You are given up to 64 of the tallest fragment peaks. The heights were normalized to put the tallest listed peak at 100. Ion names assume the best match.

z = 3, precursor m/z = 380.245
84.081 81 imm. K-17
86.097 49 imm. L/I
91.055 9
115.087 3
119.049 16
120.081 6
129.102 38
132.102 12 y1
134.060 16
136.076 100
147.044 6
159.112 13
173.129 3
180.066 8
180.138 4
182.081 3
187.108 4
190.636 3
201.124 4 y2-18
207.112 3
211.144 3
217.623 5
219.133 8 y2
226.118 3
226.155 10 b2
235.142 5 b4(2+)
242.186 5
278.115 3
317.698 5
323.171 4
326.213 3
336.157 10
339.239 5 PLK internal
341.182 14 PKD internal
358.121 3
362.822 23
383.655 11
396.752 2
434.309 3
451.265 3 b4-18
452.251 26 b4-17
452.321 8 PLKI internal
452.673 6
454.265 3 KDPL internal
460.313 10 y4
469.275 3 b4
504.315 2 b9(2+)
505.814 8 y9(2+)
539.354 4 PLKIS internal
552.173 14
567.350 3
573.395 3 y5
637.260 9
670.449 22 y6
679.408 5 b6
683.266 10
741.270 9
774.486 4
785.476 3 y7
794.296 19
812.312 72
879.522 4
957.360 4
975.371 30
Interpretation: KPKDPLKISL
Est. probability: 0.99
Runners-up: none found
Modifications: none; Formula: C53H95N13O14; Monoisotopic mass: 1137.7121 Da; Share of listed intensity explained: 36%; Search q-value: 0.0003; From protein: Serine/threonine-protein phosphatase 2A regulatory subunit B'' subunit gamma (PPP2R3C, Q969Q6); Organism: Homo sapiens; Order not shown by the fragments: K7-I8

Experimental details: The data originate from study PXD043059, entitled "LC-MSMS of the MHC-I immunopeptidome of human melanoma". Material from Homo sapiens was analysed. Recorded for this sample: extract: MHC class I immunoprecipitated peptides. The workflow contained no protease digestion step. MS/MS acquired on orbitrap.